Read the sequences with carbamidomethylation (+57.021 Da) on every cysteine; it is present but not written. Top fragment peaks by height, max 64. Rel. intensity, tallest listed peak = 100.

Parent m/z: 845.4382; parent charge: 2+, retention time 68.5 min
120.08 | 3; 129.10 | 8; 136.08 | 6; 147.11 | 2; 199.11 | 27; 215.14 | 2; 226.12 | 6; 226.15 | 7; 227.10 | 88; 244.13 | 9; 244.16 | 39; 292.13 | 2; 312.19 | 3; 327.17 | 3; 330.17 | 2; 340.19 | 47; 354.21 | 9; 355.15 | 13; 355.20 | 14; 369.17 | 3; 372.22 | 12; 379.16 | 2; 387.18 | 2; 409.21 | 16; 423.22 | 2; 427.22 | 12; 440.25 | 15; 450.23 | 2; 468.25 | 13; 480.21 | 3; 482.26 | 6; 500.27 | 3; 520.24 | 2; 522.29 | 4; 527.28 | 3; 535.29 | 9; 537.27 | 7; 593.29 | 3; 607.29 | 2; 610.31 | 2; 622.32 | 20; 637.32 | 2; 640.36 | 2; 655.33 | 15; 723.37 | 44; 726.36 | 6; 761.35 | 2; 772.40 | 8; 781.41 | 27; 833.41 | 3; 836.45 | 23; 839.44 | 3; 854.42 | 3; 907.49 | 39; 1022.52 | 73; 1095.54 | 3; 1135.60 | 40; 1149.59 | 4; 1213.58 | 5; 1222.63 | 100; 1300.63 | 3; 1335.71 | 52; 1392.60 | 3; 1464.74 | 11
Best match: GAPELSLDAITSYQPK (secure, 99%)
PTMs: none
Formula: C75H120N18O26
Monoisotopic mass: 1688.8621 Da
Mass error: -0.2 ppm
Intensity explained: 83%
Bonds covered: 14 of 15
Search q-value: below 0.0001
Protein match: HypA protein (SMACR_02639, A0A8S9A2Q6)
Protein's organism: Sordaria macrospora
Observed mass: 1688.862 Da
Residues whose order the peaks leave open: G1-A2
Fragment assignments: y1-H2O 129.10; Imm-Y 136.08; y1 147.11; int(PE-CO) 199.11; int(IT) 215.14; b3 226.12; y2-H2O 226.15; int(PE) 227.10; y2 244.16; int(YQ) 292.13; int(PEL) 340.19; y3-H2O 354.21; y3 372.22; int(SYQ) 379.16; int(SLDA) 387.18; int(PELS) 427.22; b5-H2O 450.23; b5 468.25; int(TSYQ) 480.21; y4 535.29; b6-H2O 537.27; y5 622.32; y6 723.37; y14-H2O^2 772.40; y14^2 781.41; y7 836.45; b9 854.42; y8 907.49; y9 1022.52; y10 1135.60; y11 1222.63; b13-H2O 1300.63; y12 1335.71; y13 1464.74

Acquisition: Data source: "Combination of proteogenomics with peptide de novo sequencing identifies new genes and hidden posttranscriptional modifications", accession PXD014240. Organism: Sordaria macrospora. Sample details: strain: R19027 (wild type); genotype: wild type; genome: PRJNA391581; material: mycelium; time: 7 days; medium: BMM liquid medium; method: trypsin digestion, pH 8. Cleavage enzyme: trypsin.